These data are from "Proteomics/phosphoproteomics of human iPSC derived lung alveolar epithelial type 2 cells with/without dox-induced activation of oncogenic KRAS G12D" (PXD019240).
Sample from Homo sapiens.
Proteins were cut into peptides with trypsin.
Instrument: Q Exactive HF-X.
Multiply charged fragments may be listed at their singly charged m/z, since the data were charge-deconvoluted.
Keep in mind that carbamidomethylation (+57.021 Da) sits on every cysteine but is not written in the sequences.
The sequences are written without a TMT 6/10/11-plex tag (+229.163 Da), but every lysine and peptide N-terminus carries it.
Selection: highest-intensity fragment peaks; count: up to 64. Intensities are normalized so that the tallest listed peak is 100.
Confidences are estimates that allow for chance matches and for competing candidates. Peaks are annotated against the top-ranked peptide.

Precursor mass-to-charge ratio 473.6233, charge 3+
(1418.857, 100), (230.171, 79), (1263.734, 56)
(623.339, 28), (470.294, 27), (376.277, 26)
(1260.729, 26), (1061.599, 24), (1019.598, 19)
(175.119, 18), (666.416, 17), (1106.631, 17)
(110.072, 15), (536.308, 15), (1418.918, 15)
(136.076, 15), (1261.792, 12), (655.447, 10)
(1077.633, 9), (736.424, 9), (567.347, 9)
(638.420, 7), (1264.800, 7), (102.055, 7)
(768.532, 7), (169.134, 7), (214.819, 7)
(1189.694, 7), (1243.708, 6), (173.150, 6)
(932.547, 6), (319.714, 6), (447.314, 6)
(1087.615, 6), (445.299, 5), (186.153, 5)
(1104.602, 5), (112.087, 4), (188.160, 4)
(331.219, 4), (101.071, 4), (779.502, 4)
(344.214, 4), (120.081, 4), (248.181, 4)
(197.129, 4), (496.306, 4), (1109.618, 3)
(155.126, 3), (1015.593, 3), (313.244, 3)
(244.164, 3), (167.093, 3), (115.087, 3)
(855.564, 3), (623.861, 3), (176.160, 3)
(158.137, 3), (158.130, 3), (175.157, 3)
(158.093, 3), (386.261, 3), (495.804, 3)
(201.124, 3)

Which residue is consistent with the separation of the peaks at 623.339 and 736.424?
The spacing of 113.085 matches leucine or isoleucine (L/I), whose residue mass is 113.084.

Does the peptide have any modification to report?
No, there is none to report.

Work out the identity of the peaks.
- y1, 376.28
- y2, 536.31
- y3, 623.34
- y4, 736.42
- y6, 932.55
- b1, 331.22
- b2++, 244.16
- b2-NH3, 470.29
- b3-NH3, 567.35
- b4-NH3, 666.42
- b5-NH3, 779.50
- precursor, 1418.86
- R-NH3 immonium, 112.09
- tag ion, 230.17

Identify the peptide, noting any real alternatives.
TRPVLSCK
Assignment confidence: 99%

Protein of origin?
KAT8 regulatory NSL complex subunit 1 (KANSL1, Q7Z3B3), residues 593 to 600.

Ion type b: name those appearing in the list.
b1 and b2.

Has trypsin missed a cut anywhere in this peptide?
No, none.

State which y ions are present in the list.
y1, y2, y3, y4 and y6.